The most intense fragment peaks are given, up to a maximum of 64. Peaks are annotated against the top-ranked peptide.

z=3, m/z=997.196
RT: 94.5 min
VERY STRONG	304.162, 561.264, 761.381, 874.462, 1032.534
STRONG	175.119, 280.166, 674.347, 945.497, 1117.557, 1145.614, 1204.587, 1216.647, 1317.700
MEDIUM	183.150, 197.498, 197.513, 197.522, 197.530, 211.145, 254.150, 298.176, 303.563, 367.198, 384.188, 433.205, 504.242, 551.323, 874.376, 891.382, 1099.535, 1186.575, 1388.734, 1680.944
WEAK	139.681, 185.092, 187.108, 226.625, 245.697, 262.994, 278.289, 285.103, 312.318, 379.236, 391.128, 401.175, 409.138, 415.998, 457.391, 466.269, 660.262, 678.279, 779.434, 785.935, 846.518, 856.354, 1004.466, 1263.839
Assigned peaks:
m/z 175.12: y1
m/z 304.16: y2
m/z 433.21: y3
m/z 504.24: y4
m/z 561.26: y5
m/z 674.35: y6
m/z 761.38: y7
m/z 874.46: y8
m/z 945.50: y9
m/z 1032.53: y10
m/z 1145.61: y11
m/z 1216.65: y12
m/z 1317.70: y13
m/z 1388.73: y14
m/z 409.14: b4
m/z 678.28: b7
m/z 891.38: b9
m/z 1004.47: b10
m/z 1117.56: b11
m/z 1204.59: b12
m/z 391.13: b4-H2O
m/z 660.26: b7-H2O
m/z 1099.54: b11-H2O
m/z 1186.58: b12-H2O
m/z 183.15: int. PL-CO
m/z 185.09: int. SP
m/z 187.11: int. SV
m/z 211.15: int. PL
m/z 280.17: int. LSP-H2O
m/z 298.18: int. LSP
m/z 384.19: int. PTAN
ID: SSM(+15.99)SPTANVLLSPLSVATALSALSLGAEQ(+0.98)R isolated at M+1
Reliability: fairly high, 90%
Alternatives: none
Mods: oxidation on M3 and deamidation on Q29 | Monoisotopic mass: 2987.5485 Da | Explained intensity: 79% | Cleavages seen: 20 of 29 | Order not fixed by the main ion series: S1-S4, P5-A7, N8-V9, P13-V16

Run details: Taxonomy: Equus caballus. Conditions of this sample: material: dentin. Digestion of the proteins employed trypsin. Acquisition instrument: Q Exactive HF.